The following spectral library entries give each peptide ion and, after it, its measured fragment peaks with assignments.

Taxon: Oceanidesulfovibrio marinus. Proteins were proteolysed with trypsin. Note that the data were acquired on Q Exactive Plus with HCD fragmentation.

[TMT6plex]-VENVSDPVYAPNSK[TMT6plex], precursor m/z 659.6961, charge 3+
110.07 7
116.07 3
136.08 68 immonium Y
141.10 3
156.08 4
169.13 29 internal PV-CO
175.12 6
184.11 3 internal PN-CO
185.09 4
196.06 3
197.13 14 internal PV
199.18 3
207.11 4
212.10 10 internal PN
230.17 26 tag ion
233.13 4
248.18 8
261.12 3
317.20 6
328.70 6 y4-H2O^2
329.19 16 y4-NH3^2
329.24 5 b1
336.20 12
337.70 73 y4^2
360.19 7 internal PVY
370.71 3
373.22 9 y5^2
376.27 17 y1
428.22 5
430.29 5 a2
433.30 5
437.23 3
458.28 5 b2
463.31 21 y2
476.75 6
485.76 39
500.28 3
501.29 3
504.33 3
545.31 14
560.32 4 y3-NH3
572.32 16 b3
574.31 3
577.35 22 y3
588.36 11
595.30 12
627.40 3
633.38 3
642.33 3 internal PVYAPN
657.38 4 y4-NH3
671.39 12 b4
673.40 4
674.40 100 y4
740.42 3 b5-H2O
745.44 21 y5
758.42 8 b5
855.44 6 b6-H2O
873.45 69 b6
908.50 15 y6
970.50 4 b7
1041.58 3 a8
1069.57 29 b8
1232.63 5 b9
1303.67 4 b10
Match probability: 99%